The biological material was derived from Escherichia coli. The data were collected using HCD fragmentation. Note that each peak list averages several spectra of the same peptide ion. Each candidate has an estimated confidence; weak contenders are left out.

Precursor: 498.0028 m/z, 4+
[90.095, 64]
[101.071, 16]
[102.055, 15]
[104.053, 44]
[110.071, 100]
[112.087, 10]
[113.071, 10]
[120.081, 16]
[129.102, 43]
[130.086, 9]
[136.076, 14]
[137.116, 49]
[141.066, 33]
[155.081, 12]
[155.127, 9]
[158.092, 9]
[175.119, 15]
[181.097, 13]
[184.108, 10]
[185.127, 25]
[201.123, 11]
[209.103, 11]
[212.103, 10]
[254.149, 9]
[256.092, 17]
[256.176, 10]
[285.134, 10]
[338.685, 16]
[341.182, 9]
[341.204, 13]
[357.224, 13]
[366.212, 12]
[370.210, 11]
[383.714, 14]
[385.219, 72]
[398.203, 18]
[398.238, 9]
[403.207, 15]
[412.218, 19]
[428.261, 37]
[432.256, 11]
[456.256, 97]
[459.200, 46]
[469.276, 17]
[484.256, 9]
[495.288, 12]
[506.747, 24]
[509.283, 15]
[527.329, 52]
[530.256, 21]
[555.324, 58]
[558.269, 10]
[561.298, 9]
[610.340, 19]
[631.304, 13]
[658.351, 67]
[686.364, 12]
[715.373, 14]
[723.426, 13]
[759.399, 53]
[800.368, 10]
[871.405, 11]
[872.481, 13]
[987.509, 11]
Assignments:
456.256: b4
385.219: b3
658.351: y5
555.324: b5
759.399: y6
527.329: a5
104.053: Imm-M
129.102: y1-H2O
428.261: a4
120.081: b2-NH3++
102.055: Imm-E
357.224: a3
872.481: y7
686.364: b6
987.509: y8
432.256: y3
112.087: Imm-R-NH3
256.176: b2
184.108: b3-H2O++
130.086: y1-NH3
484.256: int(TPER)
561.298: y4
ID: RVEAVMAGM[+57.0215]DITPEREK (good, 95%)
Modifications: carbamidomethylation on M9; Calculated monoisotopic mass: 1987.9819 Da; Matched intensity: 46%; Bonds covered: 11 of 16; Protein match: Putative ABC transporter arginine-binding protein 2 (artI, P30859); Protein's organism: Escherichia coli